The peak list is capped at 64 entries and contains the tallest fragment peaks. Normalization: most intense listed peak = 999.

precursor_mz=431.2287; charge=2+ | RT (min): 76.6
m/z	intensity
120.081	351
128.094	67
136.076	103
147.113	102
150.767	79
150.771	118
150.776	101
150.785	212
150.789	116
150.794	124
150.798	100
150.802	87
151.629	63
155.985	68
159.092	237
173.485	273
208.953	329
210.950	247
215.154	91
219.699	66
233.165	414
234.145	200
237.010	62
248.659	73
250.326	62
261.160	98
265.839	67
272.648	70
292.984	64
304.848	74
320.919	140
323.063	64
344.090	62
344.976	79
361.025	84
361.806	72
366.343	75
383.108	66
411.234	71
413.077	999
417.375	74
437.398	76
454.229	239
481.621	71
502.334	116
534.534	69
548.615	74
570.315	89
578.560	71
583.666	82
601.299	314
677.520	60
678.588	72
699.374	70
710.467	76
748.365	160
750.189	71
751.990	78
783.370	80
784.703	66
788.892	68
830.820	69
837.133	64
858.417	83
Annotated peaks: 147.113 = y1 | 234.145 = y2 | 454.229 = y4 | 601.299 = y5 | 748.365 = y6 | 261.160 = b2 | 233.165 = a2 | 120.081 = imm F | 136.076 = imm Y
Top hit: LFFGYSK (confidence 98%)
Modified residues: none
Calculated mass: 860.4432 Da
Protein's organism: Chlamydomonas reinhardtii
Neutral mass: 860.443 Da

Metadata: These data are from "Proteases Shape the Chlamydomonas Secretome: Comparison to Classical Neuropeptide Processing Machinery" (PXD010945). The sample analysed here came from Chlamydomonas reinhardtii. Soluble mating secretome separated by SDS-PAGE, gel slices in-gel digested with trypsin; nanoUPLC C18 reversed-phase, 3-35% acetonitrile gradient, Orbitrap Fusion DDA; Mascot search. The sample: material: soluble secretome of mating gametes; extract: SDS-PAGE gel slice, tryptic digest. Cleavage enzyme: trypsin. The data come from Orbitrap Fusion.